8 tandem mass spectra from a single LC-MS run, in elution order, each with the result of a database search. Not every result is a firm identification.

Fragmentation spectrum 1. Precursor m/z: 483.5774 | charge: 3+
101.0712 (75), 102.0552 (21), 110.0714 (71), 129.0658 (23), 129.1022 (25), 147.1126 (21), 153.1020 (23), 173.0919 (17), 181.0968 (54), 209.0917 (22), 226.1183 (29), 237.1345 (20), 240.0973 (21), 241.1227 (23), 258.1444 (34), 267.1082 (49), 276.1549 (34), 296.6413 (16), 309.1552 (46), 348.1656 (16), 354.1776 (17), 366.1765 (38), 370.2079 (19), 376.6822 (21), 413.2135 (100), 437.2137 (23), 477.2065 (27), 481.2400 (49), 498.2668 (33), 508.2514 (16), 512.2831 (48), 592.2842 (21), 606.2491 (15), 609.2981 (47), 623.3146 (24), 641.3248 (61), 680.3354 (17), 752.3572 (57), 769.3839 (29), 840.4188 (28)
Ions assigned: a1 (101.0712); b2-NH3 (240.0973); y6 2+ (354.1776); b3 (370.2079); b4-NH3 (481.2400); b4 (498.2668); y4 (508.2514)
ID: QQLQLMAQDAFR
Confidence: possible, 60%
Could also be: none in contention

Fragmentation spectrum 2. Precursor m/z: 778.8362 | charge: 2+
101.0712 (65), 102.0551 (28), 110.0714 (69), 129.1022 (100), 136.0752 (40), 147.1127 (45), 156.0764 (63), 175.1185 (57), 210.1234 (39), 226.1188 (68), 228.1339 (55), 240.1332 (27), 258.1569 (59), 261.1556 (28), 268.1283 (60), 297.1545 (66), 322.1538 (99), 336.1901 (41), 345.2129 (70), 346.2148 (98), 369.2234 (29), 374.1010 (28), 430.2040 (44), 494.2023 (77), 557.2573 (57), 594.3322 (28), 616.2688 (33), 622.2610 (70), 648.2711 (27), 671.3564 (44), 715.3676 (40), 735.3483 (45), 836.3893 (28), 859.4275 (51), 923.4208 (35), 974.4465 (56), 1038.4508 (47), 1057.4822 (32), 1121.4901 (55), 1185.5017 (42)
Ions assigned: imm. Q (101.0712); y1 (175.1185); b3-H2O (226.1188); y2-CH4SO (258.1569); y2 (322.1538); y4-CH4SO (430.2040); y4 (494.2023); y5 (622.2610); y11-H2O 2+ (648.2711); y6 (735.3483); y7 (836.3893); y8-CH4SO (859.4275); y8 (923.4208); y9-CH4SO (974.4465); y9 (1038.4508); y10-CH4SO (1121.4901)
ID: GSVQM[Oxidation]DSTLQGDM[Oxidation]R
Confidence: confident, 99%
Could also be: none in contention
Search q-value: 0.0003
Source protein: Eukaryotic translation initiation factor 2D (EIF2D, P41214)
Stretches of unproven order: G1-M5, G11-D12

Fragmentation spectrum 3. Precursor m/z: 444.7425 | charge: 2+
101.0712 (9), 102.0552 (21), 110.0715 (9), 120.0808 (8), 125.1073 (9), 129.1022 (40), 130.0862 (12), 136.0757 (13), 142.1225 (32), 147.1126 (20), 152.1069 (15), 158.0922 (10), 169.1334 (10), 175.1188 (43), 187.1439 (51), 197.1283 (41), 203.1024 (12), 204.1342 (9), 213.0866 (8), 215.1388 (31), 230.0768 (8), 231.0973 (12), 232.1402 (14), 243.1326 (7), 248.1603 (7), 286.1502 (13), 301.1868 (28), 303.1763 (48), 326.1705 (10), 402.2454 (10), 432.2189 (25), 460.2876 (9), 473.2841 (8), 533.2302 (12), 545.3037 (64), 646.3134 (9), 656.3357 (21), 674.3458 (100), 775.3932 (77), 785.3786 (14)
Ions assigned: imm. Q (101.0712); imm. E (102.0552); y1-NH3 (158.0922); y1 (175.1188); a2 (187.1439); b2-H2O (197.1283); internal-TE-CO (203.1024); internal-TE-H2O (213.0866); b2 (215.1388); internal-TE (231.0973); internal-EL (243.1326); y2-NH3 (286.1502); y2 (303.1763); b3-H2O (326.1705); y3 (432.2189); y4 (545.3037); y5-H2O (656.3357); y5 (674.3458); y6 (775.3932)
ID: LTELEQR
Confidence: confident, 99%
Could also be: none in contention
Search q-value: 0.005
Source protein: Ankyrin repeat domain-containing protein 17 (ANKRD17, O75179)
Stretches of unproven order: none

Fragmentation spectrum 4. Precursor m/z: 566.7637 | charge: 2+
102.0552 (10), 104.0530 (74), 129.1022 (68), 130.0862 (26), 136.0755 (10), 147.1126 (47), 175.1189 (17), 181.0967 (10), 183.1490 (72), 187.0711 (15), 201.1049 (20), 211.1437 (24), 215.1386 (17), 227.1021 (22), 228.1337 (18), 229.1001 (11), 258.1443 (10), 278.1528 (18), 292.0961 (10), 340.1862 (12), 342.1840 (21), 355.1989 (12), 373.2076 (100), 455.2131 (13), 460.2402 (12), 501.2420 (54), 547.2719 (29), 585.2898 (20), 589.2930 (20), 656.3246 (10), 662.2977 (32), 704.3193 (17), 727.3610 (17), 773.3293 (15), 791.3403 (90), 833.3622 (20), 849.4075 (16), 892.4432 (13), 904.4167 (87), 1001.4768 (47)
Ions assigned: imm. E (102.0552); imm. M (104.0530); y1-H2O (129.1022); y1-NH3 (130.0862); y1 (147.1126); internal-PI-CO (183.1490); a2 (201.1049); internal-PI (211.1437); internal-PE (227.1021); b2 (229.1001); y2-H2O (258.1443); internal-PIE (340.1862); b3 (342.1840); y3-H2O (355.1989); y3 (373.2076); internal-PIED (455.2131); y4 (460.2402); y9 2+ (501.2420); y5 (547.2719); y6 (662.2977); y7-H2O (773.3293); y7 (791.3403); y8 (904.4167); y9 (1001.4768)
ID: MPIEDSSPEK
Confidence: confident, 99%
Could also be: none in contention
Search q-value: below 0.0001
Source protein: Nuclear receptor corepressor 1 (NCOR1, O75376)
Stretches of unproven order: P8-E9

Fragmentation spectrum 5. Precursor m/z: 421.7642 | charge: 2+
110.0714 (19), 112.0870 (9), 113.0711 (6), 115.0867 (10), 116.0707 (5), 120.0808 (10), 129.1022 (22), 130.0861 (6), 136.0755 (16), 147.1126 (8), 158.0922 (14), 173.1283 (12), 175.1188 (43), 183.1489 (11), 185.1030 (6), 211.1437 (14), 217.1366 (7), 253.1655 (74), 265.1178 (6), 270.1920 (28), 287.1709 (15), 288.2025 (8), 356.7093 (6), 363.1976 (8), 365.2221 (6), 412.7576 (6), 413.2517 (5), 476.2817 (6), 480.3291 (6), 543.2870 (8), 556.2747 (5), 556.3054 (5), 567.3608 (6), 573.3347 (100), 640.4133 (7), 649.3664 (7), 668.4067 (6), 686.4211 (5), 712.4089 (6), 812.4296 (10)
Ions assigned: imm. R-NH3 (112.0870); y1-NH3 (158.0922); y1 (175.1188); b2-NH3 (253.1655); b2 (270.1920); y5 2+ (287.1709); y2 (288.2025); precursor-H2O 2+ (412.7576); precursor-NH3 2+ (413.2517); y5-NH3 (556.3054); y5 (573.3347); a6 (640.4133); b6 (668.4067); y6 (686.4211)
ID: RLVEGLR
Confidence: likely, 65%
Could also be: RISPITR, unlikely, 15%
More than one peptide fits the precursor and some of the fragments.

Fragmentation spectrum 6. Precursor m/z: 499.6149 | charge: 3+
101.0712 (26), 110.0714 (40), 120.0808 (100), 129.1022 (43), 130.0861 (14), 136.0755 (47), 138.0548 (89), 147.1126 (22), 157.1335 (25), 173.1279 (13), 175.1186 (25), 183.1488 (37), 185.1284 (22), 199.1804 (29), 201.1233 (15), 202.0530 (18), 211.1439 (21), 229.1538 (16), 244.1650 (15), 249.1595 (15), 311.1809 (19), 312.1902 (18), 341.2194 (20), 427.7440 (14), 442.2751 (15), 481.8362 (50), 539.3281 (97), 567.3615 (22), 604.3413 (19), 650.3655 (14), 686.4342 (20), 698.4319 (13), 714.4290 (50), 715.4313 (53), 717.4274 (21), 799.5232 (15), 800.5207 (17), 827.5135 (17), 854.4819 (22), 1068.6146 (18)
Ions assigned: imm. Q (101.0712); imm. H (110.0714); y1 (175.1186); y7 2+ (427.7440); y5 (604.3413); y6 (717.4274); y7 (854.4819); y9 (1068.6146)
ID: AM[Oxidation]PITLHLLQSTR
Confidence: probable, 90%
Could also be: none in contention
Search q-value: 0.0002
Source protein: Transcription elongation factor A protein 2 (TCEA2, Q15560)
Stretches of unproven order: A1-I4, T5-L6, L9-T12

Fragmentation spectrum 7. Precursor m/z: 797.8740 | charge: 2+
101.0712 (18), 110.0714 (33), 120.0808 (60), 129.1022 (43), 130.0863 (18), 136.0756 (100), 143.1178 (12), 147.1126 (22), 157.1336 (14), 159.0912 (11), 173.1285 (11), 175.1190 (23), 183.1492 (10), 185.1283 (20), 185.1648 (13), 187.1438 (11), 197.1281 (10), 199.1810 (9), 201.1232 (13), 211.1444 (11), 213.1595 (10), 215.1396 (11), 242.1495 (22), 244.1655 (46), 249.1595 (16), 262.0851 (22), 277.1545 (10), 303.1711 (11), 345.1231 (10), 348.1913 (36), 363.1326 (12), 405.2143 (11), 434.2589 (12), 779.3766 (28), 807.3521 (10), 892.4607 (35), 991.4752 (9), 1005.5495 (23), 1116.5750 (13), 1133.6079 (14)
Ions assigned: imm. Q (101.0712); y1-H2O (129.1022); y1-NH3 (130.0863); y1 (147.1126); imm. W (159.0912); y2 (244.1655); b2 (262.0851); b3-H2O (345.1231); b3 (363.1326); y6 (807.3521); y8 (991.4752)
ID: M[Oxidation]NTLQAIWMMDPK
Confidence: confident, 99%
Could also be: none in contention
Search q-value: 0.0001
Source protein: Heat shock protein 75 kDa, mitochondrial (TRAP1, Q12931)
Stretches of unproven order: M1-N2, L4-Q5, A6-I7, W8-D11
Probable second peptide in the scan: LAYLQILSEETSVK [z=2] - b2 (185.1283); b3 (348.1913); y4 (434.2589); y7 (779.3766); y8 (892.4607); y9 (1005.5495); y10 (1133.6079)

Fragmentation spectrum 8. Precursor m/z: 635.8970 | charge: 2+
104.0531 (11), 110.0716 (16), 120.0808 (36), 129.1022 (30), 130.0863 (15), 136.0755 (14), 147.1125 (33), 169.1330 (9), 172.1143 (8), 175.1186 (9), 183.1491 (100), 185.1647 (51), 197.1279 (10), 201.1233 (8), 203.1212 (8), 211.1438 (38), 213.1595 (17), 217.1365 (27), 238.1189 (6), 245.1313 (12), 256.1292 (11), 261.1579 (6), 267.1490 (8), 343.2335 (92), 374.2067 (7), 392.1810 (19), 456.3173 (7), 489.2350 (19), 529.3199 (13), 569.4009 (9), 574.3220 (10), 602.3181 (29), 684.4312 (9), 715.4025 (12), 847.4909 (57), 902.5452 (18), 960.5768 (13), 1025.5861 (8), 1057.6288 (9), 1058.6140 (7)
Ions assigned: imm. M (104.0531); y1-H2O (129.1022); y1-NH3 (130.0863); y1 (147.1125); b2-H2O (197.1279); b3 (343.2335); b4 (456.3173); y6 (684.4312)
ID: TIKIMEVPVIK
Confidence: probable, 90%
Could also be: none in contention
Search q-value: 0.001
Source protein: Protein ECT2 (ECT2, Q9H8V3)
Stretches of unproven order: T1-K3, E6-I10

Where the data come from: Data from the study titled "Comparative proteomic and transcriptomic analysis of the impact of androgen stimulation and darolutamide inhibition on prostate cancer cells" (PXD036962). This one is from Homo sapiens. Recorded for this sample: strain: VCaP; material: prostate cancer cell line. Peptides were produced with trypsin as the protease. Acquired on Q Exactive Plus with HCD.